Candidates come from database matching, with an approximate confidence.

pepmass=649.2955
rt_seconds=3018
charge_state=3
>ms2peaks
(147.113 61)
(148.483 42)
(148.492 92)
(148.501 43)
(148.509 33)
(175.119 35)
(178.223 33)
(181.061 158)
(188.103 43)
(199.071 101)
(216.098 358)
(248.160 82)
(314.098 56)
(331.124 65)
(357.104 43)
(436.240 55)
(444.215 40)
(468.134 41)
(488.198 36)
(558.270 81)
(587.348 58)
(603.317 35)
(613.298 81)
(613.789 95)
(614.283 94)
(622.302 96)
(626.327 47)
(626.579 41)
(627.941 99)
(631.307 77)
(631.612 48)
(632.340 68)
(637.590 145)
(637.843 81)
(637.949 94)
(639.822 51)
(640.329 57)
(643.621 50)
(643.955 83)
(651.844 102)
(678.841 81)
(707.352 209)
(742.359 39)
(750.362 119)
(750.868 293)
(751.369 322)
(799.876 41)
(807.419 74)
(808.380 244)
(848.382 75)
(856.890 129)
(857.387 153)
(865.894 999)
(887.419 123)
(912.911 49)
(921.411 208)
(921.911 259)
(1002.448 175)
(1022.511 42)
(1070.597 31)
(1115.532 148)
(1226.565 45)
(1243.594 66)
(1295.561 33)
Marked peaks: 147.11 is y1 +K, 248.16 is y2 +T, 436.24 is y4 +ST, 750.36 is y7 +GQE, 887.42 is y8 +H, 444.22 is y8^2, 1002.45 is y9 +D, 1115.53 is y10 +L, 558.27 is y10^2, 1243.59 is y11 +Q, 622.30 is y11^2, 678.84 is y12^2 +L, 707.35 is y13^2 +G, 750.87 is y14^2 +S, 808.38 is y15^2 +D, 865.89 is y16^2 +D, 216.10 is b2 +SQ, 331.12 is b3 +D, 1226.57 is y11-17, 613.30 is y11-18^2, 613.79 is y11-17^2, 742.36 is y14-17^2, 799.88 is y15-17^2, 856.89 is y16-18^2, 857.39 is y16-17^2, 921.41 is y17-17^2, 199.07 is b2-17, 314.10 is b3-17, 188.10 is a2, 643.62 is parent-17^3, 643.96 is parent-17^3 13C, 751.37 is y14^2 13C, 921.91 is y17-17^2 13C
Call: SQDDSGLQLDHGQESTTK [secure, 99%]
Elemental formula: C77H124N24O35
Theoretical neutral mass: 1944.8661 Da
Precursor error: -0.7 ppm
Explained intensity: 72%
Backbone bonds with an ion: 13 of 17
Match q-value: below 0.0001
Protein match: PWWP domain-containing DNA repair factor 3A (Pwwp3a, Q6DID5)
Residues: 193-210

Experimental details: The sample derives from Mus musculus. Experimental condition: strain: TSGFP trophoblast stem cell line; material: trophoblast stem cells; genotype: Tbl1x-3xFlag overexpression; treatment: PD0325901; dose: 3 µM; extract: anti-FLAG co-immunoprecipitation of nuclear extract, on-bead digest; method: Orbitrap Fusion Lumos. The enzyme used for digestion was trypsin. Tandem mass spectra were obtained by HCD.